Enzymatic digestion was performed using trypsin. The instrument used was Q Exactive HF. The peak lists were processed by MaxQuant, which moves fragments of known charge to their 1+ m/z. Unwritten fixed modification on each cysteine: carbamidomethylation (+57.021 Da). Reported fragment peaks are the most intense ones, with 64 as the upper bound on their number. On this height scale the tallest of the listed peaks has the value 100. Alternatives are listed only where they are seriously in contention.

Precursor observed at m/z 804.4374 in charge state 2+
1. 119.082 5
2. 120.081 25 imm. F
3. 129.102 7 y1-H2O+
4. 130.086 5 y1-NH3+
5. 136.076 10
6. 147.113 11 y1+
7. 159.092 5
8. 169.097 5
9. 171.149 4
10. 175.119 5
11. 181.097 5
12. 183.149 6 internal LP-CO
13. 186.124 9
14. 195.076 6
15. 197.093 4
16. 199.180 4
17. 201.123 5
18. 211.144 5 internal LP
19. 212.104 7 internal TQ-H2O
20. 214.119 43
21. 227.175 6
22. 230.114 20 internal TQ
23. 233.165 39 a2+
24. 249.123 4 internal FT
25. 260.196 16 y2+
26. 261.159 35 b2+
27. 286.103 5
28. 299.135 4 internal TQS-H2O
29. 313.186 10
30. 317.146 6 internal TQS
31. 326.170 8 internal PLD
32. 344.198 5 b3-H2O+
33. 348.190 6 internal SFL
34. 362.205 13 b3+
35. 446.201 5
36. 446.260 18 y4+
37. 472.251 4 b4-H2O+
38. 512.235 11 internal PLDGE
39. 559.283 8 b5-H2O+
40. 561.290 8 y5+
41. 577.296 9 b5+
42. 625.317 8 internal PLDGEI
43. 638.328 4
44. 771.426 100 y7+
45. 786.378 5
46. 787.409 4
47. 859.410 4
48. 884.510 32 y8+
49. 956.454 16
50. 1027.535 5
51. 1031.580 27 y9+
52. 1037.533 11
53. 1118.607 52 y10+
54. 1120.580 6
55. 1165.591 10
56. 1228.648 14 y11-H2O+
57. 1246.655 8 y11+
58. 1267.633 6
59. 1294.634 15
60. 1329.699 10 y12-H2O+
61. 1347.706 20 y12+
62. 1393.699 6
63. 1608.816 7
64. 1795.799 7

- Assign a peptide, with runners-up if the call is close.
  LFTQSFLPLDGEIK (firm, 99%)